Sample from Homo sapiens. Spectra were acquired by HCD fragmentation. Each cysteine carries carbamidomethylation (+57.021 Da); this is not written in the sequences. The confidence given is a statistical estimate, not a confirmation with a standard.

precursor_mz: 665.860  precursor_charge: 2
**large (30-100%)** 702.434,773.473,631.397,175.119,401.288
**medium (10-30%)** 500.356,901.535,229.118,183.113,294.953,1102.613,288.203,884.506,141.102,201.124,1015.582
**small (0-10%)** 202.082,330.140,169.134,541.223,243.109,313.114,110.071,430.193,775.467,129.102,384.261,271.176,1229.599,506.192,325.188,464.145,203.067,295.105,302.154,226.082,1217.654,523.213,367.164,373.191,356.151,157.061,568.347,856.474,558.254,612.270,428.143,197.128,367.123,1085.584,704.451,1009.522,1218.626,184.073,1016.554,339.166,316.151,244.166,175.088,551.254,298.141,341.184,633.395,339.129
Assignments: 702.434 -> y6+, 773.473 -> y7+, 631.397 -> y5+, 175.119 -> y1+, 401.288 -> y3+, 500.356 -> y4+, 901.535 -> y8+, 229.118 -> b2+, 1102.613 -> y10+, 288.203 -> y2+, 884.506 -> y8-NH3+, 201.124 -> a2+, 1015.582 -> y9+, 202.082 -> SN internal, 330.140 -> SNQ internal, 541.223 -> b5-NH3+, 243.109 -> NQ internal, 430.193 -> b4+, 384.261 -> y3-NH3+, 271.176 -> y2-NH3+, 203.067 -> DS internal, 302.154 -> AMV internal, 373.191 -> AAMV internal, 558.254 -> b5+, 1085.584 -> y10-NH3+, 184.073 -> SN-H2O internal, 316.151 -> b3+, 298.141 -> b3-H2O+
Putative peptide: LDSNQAAMVLIR
Assignment confidence: very high
PTMs: none
Formula: C56H99N17O18S
Share of listed intensity explained: 77%
Bond coverage: 10 of 11
Protein: FAST kinase domain-containing protein 4 (TBRG4, Q969Z0)
Position in protein: 95-106
Order not fixed by the main ion series: L1-D2